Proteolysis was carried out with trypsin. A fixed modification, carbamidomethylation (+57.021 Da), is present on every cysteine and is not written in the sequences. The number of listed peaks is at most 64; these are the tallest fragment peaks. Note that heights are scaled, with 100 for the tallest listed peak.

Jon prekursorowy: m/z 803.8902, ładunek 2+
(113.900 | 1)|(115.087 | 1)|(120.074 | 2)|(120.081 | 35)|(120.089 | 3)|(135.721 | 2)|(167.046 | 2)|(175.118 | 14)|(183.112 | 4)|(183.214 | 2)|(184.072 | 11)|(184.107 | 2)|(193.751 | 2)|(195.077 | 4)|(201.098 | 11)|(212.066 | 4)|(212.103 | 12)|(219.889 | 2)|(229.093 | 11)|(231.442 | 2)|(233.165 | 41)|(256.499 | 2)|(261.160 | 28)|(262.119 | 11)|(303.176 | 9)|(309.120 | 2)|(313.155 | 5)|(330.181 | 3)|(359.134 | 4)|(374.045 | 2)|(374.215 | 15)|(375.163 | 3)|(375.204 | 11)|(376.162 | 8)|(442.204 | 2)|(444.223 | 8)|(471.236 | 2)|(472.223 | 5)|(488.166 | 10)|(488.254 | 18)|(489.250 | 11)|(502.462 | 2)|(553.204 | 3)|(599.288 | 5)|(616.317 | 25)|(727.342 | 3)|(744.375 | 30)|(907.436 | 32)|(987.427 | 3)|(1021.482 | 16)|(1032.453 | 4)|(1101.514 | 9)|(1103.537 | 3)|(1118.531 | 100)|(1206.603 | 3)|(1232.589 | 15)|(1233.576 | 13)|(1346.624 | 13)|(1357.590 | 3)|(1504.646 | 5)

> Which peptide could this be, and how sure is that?
LFNNPNYQQNAQR
Reliability: 0.99

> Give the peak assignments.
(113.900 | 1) [unassigned]|(115.087 | 1) [unassigned]|(120.074 | 2) [unassigned]|(120.081 | 35) [imm F]|(120.089 | 3) [unassigned]|(135.721 | 2) [unassigned]|(167.046 | 2) [unassigned]|(175.118 | 14) [y1]|(183.112 | 4) [unassigned]|(183.214 | 2) [unassigned]|(184.072 | 11) [unassigned]|(184.107 | 2) [int(NP-CO)]|(193.751 | 2) [unassigned]|(195.077 | 4) [unassigned]|(201.098 | 11) [int(NN-CO)]|(212.066 | 4) [unassigned]|(212.103 | 12) [int(NP)]|(219.889 | 2) [unassigned]|(229.093 | 11) [int(NN)]|(231.442 | 2) [unassigned]|(233.165 | 41) [a2]|(256.499 | 2) [unassigned]|(261.160 | 28) [b2]|(262.119 | 11) [int(FN)]|(303.176 | 9) [y2]|(309.120 | 2) [unassigned]|(313.155 | 5) [unassigned]|(330.181 | 3) [unassigned]|(359.134 | 4) [unassigned]|(374.045 | 2) [unassigned]|(374.215 | 15) [y3]|(375.163 | 3) [unassigned]|(375.204 | 11) [b3]|(376.162 | 8) [int(FNN)]|(442.204 | 2) [int(QQNA)]|(444.223 | 8) [unassigned]|(471.236 | 2) [b4-H2O]|(472.223 | 5) [b4-NH3]|(488.166 | 10) [unassigned]|(488.254 | 18) [y4]|(489.250 | 11) [b4]|(502.462 | 2) [unassigned]|(553.204 | 3) [unassigned]|(599.288 | 5) [y5-NH3]|(616.317 | 25) [y5]|(727.342 | 3) [y6-NH3]|(744.375 | 30) [y6]|(907.436 | 32) [y7]|(987.427 | 3) [unassigned]|(1021.482 | 16) [y8]|(1032.453 | 4) [unassigned]|(1101.514 | 9) [b9-H2O]|(1103.537 | 3) [unassigned]|(1118.531 | 100) [y9]|(1206.603 | 3) [unassigned]|(1232.589 | 15) [y10]|(1233.576 | 13) [b10]|(1346.624 | 13) [y11]|(1357.590 | 3) [unassigned]|(1504.646 | 5) [unassigned]

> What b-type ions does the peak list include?
b2, b3, b4 and b10.